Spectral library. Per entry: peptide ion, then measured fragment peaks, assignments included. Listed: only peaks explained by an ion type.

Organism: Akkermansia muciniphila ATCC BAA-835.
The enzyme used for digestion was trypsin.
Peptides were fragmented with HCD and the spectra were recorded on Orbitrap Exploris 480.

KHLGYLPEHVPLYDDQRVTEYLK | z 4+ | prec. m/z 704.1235
* m/z:110.0712, intensity:48, annotation:immonium H
* m/z:129.1022, intensity:31, annotation:y(1)-18
* m/z:130.0863, intensity:9, annotation:y(1)-17
* m/z:136.0756, intensity:18, annotation:immonium Y
* m/z:147.1128, intensity:15, annotation:y(1)
* m/z:260.1969, intensity:6, annotation:y(2)
* m/z:266.1611, intensity:8, annotation:b(2)
* m/z:334.1771, intensity:6, annotation:int(LGY)
* m/z:364.1624, intensity:9, annotation:int(PEH)
* m/z:379.2457, intensity:5, annotation:b(3)
* m/z:423.2601, intensity:6, annotation:y(3)
* m/z:463.2294, intensity:5, annotation:int(PEHV)
* m/z:518.7933, intensity:23, annotation:y(8)^2
* m/z:538.2885, intensity:36, annotation:b(9)^2
* m/z:576.3079, intensity:5, annotation:y(9)^2
* m/z:587.8226, intensity:16, annotation:b(10)^2
* m/z:604.2600, intensity:7, annotation:int(PLYDD)
* m/z:701.3566, intensity:6, annotation:y(17)^3
* m/z:712.4172, intensity:9, annotation:b(6)
* m/z:715.3517, intensity:8, annotation:y(11)^2
* m/z:812.4183, intensity:8, annotation:y(20)^3
* m/z:820.4206, intensity:100, annotation:y(13)^2
* m/z:869.9567, intensity:10, annotation:y(14)^2
* m/z:889.4529, intensity:6, annotation:b(15)^2
* m/z:938.5059, intensity:19, annotation:b(8)
* m/z:1022.5207, intensity:7, annotation:b(17)-18^2
* m/z:1036.5752, intensity:5, annotation:y(8)
* m/z:1051.5394, intensity:8, annotation:y(17)^2
* m/z:1075.5748, intensity:5, annotation:b(9)
* m/z:1099.5535, intensity:9, annotation:y(18)-17^2
* m/z:1174.6426, intensity:5, annotation:b(10)
Estimated probability: 0.99